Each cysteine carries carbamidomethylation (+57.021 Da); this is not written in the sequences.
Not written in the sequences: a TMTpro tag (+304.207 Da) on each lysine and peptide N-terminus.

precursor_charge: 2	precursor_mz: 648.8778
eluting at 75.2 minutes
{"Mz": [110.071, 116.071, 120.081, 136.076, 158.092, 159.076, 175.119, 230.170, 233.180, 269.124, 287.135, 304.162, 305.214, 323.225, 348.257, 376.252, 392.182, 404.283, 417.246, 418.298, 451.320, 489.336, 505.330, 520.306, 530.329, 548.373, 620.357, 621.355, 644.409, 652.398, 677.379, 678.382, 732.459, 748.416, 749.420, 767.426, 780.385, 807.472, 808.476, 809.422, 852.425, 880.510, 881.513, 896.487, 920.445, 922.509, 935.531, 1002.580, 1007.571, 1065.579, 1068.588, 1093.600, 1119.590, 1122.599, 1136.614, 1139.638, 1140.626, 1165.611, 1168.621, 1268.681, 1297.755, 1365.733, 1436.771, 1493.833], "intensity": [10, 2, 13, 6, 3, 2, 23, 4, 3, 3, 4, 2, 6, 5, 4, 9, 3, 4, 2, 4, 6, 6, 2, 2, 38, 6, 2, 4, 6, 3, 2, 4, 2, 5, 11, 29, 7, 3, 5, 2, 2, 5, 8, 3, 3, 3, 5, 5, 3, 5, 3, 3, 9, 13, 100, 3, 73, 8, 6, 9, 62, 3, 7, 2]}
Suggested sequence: AIYDLIER
Chance of being right: 0.99
Lower-ranked matches: -
Mods: only the fixed ones
Theoretical neutral mass: 1295.7410 Da
Matched intensity: 25%
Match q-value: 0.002
From protein: Arf-GAP with GTPase, ANK repeat and PH domain-containing protein 3 (Agap3, A0A0G2K2D4)
Protein positions: 84-91
Residues the ladder does not order: none
Labelled peaks: {"175.119": "y1 +R", "304.162": "y2 +E", "417.246": "y3 +I", "530.329": "y4 +L", "376.252": "b1 +A", "489.336": "b2 +I", "652.398": "b3 +Y", "767.426": "b4 +D", "880.510": "b5 +L", "158.092": "y1-NH3", "287.135": "y2-NH3", "749.420": "b4-H2O", "348.257": "a1", "392.182": "internal-IYD", "136.076": "Imm-Y", "305.214": "cleaved tag"}

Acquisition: Sample origin: Rattus norvegicus. Conditions of this sample: material: hippocampus; time: aged (70 weeks old at start); tmt mix: ethanol gavage and water gavage rats; fraction: 2. Proteins were digested with trypsin. The peptides were measured on Q Exactive HF.